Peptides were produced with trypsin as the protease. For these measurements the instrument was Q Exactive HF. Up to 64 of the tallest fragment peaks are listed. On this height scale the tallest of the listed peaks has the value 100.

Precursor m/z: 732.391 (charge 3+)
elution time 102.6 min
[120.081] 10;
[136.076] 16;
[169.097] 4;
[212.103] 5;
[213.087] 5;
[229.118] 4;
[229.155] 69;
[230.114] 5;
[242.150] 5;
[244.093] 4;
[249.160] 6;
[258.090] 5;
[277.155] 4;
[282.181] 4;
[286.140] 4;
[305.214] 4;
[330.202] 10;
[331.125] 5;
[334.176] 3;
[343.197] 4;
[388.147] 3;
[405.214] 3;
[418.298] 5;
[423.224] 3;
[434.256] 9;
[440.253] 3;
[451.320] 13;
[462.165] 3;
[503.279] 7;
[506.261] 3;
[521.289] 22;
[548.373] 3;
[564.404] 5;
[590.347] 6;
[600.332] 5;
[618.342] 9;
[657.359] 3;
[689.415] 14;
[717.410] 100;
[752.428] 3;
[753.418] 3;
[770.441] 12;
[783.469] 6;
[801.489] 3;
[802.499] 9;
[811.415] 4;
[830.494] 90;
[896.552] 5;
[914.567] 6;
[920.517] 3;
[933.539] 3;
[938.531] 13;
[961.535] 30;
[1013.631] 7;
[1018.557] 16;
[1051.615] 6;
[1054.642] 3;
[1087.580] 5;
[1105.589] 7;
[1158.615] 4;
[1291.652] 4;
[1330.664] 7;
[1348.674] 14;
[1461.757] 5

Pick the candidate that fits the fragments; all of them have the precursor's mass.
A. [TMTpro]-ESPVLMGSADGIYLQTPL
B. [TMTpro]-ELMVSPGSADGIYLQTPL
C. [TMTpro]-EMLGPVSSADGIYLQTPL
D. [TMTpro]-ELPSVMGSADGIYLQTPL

[TMTpro]-ESPVLMGSADGIYLQTPL, labeled A.

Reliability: 99%
Labelled peaks:
136.076 imm Y
212.103 QT-H2O internal
229.155 y2+
230.114 QT internal
242.150 LQ internal
244.093 ADG internal
249.160 IY-CO internal
277.155 IY internal
286.140 DGI internal
305.214 cleaved tag
330.202 y3+
331.125 GSAD internal
334.176 GIY internal
343.197 LQT internal
405.214 YLQ internal
434.256 b1+
440.253 y4-H2O+
503.279 b2-H2O+
506.261 YLQT internal
521.289 b2+
590.347 a3+
600.332 b3-H2O+
618.342 b3+
689.415 a4+
717.410 b4+
802.499 a5+
830.494 b5+
933.539 a6+
961.535 b6+
1018.557 b7+
1087.580 b8-H2O+
1105.589 b8+
1158.615 b9-H2O+
1291.652 b10+
1330.664 b11-H2O+
1348.674 b11+
1461.757 b12+